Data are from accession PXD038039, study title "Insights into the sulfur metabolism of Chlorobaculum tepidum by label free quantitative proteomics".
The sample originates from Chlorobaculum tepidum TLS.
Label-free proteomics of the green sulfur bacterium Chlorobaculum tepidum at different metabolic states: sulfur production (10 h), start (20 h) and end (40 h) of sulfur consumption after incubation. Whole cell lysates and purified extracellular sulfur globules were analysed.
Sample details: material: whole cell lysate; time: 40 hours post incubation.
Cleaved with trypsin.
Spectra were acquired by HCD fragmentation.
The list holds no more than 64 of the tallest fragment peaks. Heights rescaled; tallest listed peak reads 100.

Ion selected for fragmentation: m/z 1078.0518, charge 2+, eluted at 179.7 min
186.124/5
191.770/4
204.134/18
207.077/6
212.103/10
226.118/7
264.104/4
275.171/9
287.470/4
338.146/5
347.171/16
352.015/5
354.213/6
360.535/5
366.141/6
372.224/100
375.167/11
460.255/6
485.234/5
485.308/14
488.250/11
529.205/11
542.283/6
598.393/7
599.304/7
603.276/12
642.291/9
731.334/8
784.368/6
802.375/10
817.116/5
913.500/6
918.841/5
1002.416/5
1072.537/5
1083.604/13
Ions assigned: y2 +GK 204.134 | y3 +A 275.171 | y4 +P 372.224 | y5 +L 485.308 | y6 +L 598.393 | y9 +ADE 913.500 | y11 +AV 1083.604 | y2-H2O 186.124 | y4-H2O 354.213 | b5-NH3 366.141 | b6-NH3 529.205 | b7-NH3 642.291 | internal-NP 212.103 | internal-PAG 226.118 | internal-PGGY 375.167 | internal-PGGYL 488.250 | internal-PGGYLD 603.276
Top hit: GNPGGYLDQAVAVADELLPAGK (90%)
Modified residues: none
Theoretical neutral mass: 2154.0957 Da
Error: -3.1 ppm
Matched intensity: 68%
Bonds covered: 7 of 21
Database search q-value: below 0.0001
Protein's organism: Chlorobaculum tepidum
Observed mass: 2154.089 Da